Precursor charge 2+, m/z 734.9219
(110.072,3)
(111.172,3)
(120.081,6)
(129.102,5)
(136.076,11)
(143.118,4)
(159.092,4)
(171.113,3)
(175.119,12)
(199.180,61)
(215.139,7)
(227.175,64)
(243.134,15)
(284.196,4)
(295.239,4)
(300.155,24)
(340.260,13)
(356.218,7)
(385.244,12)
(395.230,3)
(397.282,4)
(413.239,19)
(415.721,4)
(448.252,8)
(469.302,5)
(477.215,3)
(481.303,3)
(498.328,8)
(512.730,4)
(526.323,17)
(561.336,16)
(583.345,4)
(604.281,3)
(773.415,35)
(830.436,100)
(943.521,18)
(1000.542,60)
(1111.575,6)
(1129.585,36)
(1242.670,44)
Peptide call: IILEGIGPDISSVR
Reliability: very high, 99%
PTMs: none
Bond coverage: 9 of 13
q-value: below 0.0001
Protein match: Uncharacterized protein (Pden_3599, A1B822)
Residues: 3-16
Observed mass: 1467.829 Da
Peaks accounted for: internal GI-CO 143.118, internal GI 171.113, y1 175.119, a2 199.180, internal LE-CO 215.139, b2 227.175, internal LE 243.134, internal LEG 300.155, b3 340.260, internal ILE 356.218, internal ILEG 413.239, y8++ 415.721, y4 448.252, b4 469.302, a5 498.328, b5 526.323, y5 561.336, y7 773.415, y8 830.436, y9 943.521, y10 1000.542, y11-H2O 1111.575, y11 1129.585, y12 1242.670

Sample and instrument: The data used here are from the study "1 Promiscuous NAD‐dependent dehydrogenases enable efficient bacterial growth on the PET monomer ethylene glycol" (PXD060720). Sample from Paracoccus denitrificans SD1. Recorded for this sample: material: cells. The digest was prepared with trypsin. These are HCD spectra acquired on Orbitrap Exploris 480.